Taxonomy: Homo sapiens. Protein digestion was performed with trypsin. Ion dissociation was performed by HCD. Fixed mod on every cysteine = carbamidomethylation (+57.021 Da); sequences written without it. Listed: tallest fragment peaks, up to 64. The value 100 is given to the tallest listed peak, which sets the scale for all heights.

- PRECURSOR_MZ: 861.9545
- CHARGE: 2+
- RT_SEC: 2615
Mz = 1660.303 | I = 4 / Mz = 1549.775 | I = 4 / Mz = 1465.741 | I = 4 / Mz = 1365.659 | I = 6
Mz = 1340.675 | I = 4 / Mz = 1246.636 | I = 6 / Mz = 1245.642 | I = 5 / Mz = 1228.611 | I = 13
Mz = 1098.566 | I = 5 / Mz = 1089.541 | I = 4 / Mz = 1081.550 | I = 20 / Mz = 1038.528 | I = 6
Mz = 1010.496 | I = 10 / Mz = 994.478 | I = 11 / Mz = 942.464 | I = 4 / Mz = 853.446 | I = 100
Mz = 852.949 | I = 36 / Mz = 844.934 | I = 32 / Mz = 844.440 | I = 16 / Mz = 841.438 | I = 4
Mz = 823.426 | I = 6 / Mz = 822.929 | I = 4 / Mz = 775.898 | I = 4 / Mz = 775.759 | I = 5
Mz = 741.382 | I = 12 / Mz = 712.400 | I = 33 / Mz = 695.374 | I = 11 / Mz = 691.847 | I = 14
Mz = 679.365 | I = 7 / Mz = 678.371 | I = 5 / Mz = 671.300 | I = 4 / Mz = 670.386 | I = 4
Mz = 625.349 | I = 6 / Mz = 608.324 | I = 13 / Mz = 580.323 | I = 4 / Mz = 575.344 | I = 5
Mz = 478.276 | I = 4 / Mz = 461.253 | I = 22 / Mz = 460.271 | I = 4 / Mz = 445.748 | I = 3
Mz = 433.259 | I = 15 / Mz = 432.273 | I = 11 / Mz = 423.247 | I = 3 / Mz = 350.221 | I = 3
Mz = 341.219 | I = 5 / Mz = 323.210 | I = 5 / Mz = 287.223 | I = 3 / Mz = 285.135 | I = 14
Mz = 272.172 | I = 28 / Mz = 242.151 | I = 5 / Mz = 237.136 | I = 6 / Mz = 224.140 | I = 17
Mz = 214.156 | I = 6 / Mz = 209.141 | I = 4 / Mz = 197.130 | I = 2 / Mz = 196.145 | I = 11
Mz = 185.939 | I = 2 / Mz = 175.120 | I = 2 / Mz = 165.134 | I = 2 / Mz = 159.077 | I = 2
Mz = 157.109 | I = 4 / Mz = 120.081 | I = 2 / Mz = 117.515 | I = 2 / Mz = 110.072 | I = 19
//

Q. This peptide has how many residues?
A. Peptide length = 13 residues.

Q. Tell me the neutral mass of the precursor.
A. Applying (m/z − 1.00728) × 2 yields 1721.894 Da.

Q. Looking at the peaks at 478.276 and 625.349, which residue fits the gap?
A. Gap: 147.073 | Match: phenylalanine (F) | Residue mass: 147.068

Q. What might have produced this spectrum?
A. QLVHFAWEHFRPR
Confidence: very strong, 99%
Competing matches: none

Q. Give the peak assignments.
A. 853.446 is parent-NH3(2+), 852.949 is parent-H2O(2+), 712.400 is y5, 272.172 is y2, 461.253 is b4-NH3, 1081.550 is y8-NH3, 110.072 is Imm-H, 224.140 is b2-H2O, 691.847 is y10(2+), 285.135 is int HF, 608.324 is b5-NH3, 1228.611 is y9-NH3, 741.382 is y11(2+), 994.478 is b8-NH3, 695.374 is y5-NH3, 1010.496 is y7-NH3, 679.365 is b6-NH3, 214.156 is a2, 1246.636 is y9 M+1, 625.349 is b5, 823.426 is y6-H2O, 1365.659 is y10-NH3, 237.136 is int VH, 242.151 is b2, 678.371 is b6-H2O, 341.219 is b3, 575.344 is y4, 1245.642 is y9, 1098.566 is y8, 323.210 is b3-H2O, 841.438 is y6, 460.271 is b4-H2O, 157.109 is y1-H2O, 209.141 is int VH-CO, 478.276 is b4, 350.221 is int LVH, 175.120 is y1, 120.081 is Imm-F

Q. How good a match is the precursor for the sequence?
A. The m/z should be 861.9524 in theory, so the error is +2.4 ppm.